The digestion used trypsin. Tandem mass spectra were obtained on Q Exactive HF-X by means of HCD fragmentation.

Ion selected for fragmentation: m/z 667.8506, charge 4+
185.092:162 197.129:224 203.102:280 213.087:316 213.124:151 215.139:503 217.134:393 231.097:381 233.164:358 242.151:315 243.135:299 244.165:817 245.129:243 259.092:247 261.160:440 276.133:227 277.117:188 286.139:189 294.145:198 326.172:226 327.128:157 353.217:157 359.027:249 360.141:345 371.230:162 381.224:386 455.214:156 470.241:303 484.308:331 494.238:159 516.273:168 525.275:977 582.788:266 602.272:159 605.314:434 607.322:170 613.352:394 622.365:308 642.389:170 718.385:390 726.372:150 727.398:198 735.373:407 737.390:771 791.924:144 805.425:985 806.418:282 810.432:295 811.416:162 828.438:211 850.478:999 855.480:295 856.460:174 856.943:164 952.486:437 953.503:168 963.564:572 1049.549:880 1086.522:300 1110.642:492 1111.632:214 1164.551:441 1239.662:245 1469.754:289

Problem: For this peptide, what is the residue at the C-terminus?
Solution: K (lysine).

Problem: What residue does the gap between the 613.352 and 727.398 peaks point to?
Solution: Gap 114.046: asparagine (N), residue mass 114.043.

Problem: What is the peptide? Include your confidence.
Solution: KIEIENTEEITEEFLLDQLHPK
Conf.: 99%

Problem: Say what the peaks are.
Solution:
244.17  y2
353.22  b3-18
360.14  int(TEE)
371.23  b3
381.22  y3
470.24  b8-18(2+)
484.31  b4
613.35  b5
622.37  y5
726.37  y12-18(2+)
727.40  b6
735.37  y12(2+)
737.39  y6
791.92  y13(2+)
810.43  b7-18
811.42  b7-17
828.44  b7
850.48  y7
856.46  y14(2+)
963.56  y8
1086.52  b9
1110.64  y9
1239.66  y10
1469.75  y12

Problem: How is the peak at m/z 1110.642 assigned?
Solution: m/z 1110.642 = y9; the last 9 residues (FLLDQLHPK), charge 1+.

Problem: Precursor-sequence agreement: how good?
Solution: With a calculated m/z of 667.8484, the error comes to +3.4 ppm.

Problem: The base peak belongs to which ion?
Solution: That's y7 at m/z 850.478, in other words the last 7 residues (LDQLHPK), charge 1+.